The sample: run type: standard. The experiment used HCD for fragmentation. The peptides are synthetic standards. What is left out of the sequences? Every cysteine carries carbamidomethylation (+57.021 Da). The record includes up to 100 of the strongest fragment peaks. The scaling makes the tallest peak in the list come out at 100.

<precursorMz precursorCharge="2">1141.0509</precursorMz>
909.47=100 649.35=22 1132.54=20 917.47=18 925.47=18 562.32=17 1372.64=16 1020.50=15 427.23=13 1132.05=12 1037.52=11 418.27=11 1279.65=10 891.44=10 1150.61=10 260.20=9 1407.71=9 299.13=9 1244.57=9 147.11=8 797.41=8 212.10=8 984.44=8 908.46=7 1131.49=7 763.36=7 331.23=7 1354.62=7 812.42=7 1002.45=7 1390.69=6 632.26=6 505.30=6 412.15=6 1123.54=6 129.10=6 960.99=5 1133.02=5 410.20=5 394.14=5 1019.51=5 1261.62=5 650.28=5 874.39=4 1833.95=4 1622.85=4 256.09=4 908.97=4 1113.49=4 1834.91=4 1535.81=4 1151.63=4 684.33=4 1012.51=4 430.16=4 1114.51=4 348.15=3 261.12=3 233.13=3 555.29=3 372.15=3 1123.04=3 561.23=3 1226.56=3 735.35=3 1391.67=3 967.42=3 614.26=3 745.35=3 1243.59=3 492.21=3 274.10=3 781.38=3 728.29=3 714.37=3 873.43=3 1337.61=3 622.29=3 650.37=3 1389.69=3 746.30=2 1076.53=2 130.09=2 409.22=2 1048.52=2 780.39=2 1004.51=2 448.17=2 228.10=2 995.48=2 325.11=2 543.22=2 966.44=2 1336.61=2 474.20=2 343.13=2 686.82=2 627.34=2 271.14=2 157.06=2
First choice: EGSSSPNSKQELQPYSGSSALK [high]
Molecular formula: C95H153N27O38; Theoretical neutral mass: 2280.0870 Da; Precursor mass error: +0.1 ppm; Bond coverage: 19 of 21; Precursor neutral mass: 2280.087 Da; Order taken from the database: G2-S3, P6-N7
Peak annotations: y1-H2O at 129.10; y1-NH3 at 130.09; y1 at 147.11; int PN at 212.10; int PY-CO at 233.13; b3-H2O at 256.09; y2 at 260.20; int PY at 261.12; b3 at 274.10; int SPN at 299.13; y3 at 331.23; b4-H2O at 343.13; int PYS at 348.15; y4 at 418.27; int PNSK at 427.23; b5-H2O at 430.16; b5 at 448.17; int PYSGS at 492.21; y5 at 505.30; y6 at 562.32; y7 at 649.35; int PNSKQE at 684.33; b13²⁺ at 686.82; b8-H2O at 728.29; b14²⁺ at 735.35; b8 at 746.30; y8 at 812.42; b9 at 874.39; y9-H2O at 891.44; y17-H2O²⁺ at 908.46; y17-NH3²⁺ at 908.97; y9 at 909.47; y17²⁺ at 917.47; y18²⁺ at 960.99; b19-NH3²⁺ at 967.42; b10-H2O at 984.44; y19-H2O²⁺ at 995.48; b10 at 1002.45; y19²⁺ at 1004.51; y10-H2O at 1019.51; y10-NH3 at 1020.50; y10 at 1037.52; y21²⁺ at 1076.53; b11-H2O at 1113.49; b11 at 1131.49; p-H2O²⁺ at 1132.05; p-NH3²⁺ at 1132.54; y11 at 1150.61; b12-H2O at 1226.56; b12 at 1244.57; y12 at 1279.65; b13-H2O at 1354.62; b13 at 1372.64; y13-H2O at 1389.69; y13-NH3 at 1390.69; y13 at 1407.71; y14 at 1535.81; y15 at 1622.85; y17 at 1833.95